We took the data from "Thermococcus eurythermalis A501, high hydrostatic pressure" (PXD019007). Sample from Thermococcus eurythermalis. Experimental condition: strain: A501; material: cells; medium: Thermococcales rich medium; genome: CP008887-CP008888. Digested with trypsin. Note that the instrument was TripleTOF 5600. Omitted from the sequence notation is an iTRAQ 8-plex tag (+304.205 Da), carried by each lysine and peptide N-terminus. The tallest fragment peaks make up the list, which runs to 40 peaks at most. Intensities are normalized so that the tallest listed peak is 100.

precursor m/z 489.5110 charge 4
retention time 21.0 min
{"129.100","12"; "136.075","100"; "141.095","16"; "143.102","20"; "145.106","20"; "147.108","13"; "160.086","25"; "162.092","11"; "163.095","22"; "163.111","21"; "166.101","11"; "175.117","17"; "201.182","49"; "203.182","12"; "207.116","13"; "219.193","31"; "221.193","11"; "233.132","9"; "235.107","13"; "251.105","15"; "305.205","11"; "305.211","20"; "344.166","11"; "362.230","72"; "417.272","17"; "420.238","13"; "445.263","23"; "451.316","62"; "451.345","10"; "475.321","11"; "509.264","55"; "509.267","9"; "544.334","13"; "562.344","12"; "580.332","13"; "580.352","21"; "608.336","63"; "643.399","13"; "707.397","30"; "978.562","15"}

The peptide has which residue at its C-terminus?
K (lysine).

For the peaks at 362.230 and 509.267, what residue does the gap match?
Difference 147.037, in line with methionine (M) with oxidation (residue mass 147.035).

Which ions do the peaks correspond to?
136.08 -> Y immonium, 362.23 -> b1, 608.34 -> b3, 451.32 -> y1, 707.40 -> b4, 580.35 -> y2, 305.21 -> cleaved tag, 643.40 -> b4-CH4SO, 580.33 -> a3, 544.33 -> b3-CH4SO, 562.34 -> y2-H2O, 509.27 -> b2

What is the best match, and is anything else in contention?
GM(ox)VVYAGVDYEK
ID confidence: 99%
Next best: none

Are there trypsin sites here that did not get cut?
Zero missed sites.

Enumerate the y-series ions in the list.
y1 and y2.

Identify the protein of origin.
GTPase (TEU_01165, A0A097QRG4), residues 201 to 212.

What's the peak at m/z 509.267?
The signal at m/z 509.267 corresponds to b2, namely the first 2 residues (GM), charge 1+.